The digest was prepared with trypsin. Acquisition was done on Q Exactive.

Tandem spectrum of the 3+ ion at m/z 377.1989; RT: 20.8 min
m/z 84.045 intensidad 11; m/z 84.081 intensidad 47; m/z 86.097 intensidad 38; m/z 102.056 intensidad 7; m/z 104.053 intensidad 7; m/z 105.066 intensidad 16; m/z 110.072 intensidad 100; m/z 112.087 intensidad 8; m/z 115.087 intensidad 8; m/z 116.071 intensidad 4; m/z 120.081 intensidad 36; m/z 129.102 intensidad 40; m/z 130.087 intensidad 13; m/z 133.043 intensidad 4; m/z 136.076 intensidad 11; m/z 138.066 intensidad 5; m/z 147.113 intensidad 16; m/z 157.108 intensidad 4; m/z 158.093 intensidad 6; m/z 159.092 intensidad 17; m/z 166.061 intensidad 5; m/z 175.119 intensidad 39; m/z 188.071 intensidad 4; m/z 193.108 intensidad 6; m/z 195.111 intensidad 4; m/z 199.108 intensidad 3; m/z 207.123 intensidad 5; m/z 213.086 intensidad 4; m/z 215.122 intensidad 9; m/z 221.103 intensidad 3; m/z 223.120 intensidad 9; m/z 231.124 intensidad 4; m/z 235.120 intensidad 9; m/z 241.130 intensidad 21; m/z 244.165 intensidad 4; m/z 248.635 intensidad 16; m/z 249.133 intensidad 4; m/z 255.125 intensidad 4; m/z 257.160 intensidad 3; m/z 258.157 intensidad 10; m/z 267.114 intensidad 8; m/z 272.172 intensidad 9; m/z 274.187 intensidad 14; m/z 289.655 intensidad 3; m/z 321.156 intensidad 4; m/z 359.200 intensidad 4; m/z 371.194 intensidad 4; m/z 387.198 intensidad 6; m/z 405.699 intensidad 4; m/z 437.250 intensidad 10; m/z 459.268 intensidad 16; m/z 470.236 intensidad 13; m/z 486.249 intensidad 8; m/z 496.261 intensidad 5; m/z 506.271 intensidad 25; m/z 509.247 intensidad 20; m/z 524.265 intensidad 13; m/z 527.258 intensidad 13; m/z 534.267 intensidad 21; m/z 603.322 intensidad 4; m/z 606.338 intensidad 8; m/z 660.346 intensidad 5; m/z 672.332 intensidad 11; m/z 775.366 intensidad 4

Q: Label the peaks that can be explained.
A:
y1 +R 175.119
y4 +GLN 459.268
y5 +F 606.338
b3 +RET 387.198
b4 +H 524.265
y1-H2O 157.108
y1-NH3 158.093
a2 258.157
a3 359.200
a4 496.261
p-H2O^3 371.194
E-H2O immonium 84.045
L/I immonium 86.097
E immonium 102.056
H immonium 110.072
R-NH3 immonium 112.087
F immonium 120.081

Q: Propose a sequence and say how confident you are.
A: RETHFGLNR (confidence 95%)

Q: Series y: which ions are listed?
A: y1, y4 and y5.

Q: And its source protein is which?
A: Chitin-binding type-2 domain-containing protein (M513_07463, A0A085M2Y8), residues 528 to 536; the same sequence is also encoded elsewhere (other genes: 1).

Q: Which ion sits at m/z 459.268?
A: At m/z 459.268: y4, corresponding to the last 4 residues (GLNR), charge 1+.

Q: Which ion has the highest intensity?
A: m/z 110.072 is labelled H immonium, which refers to the immonium ion of histidine.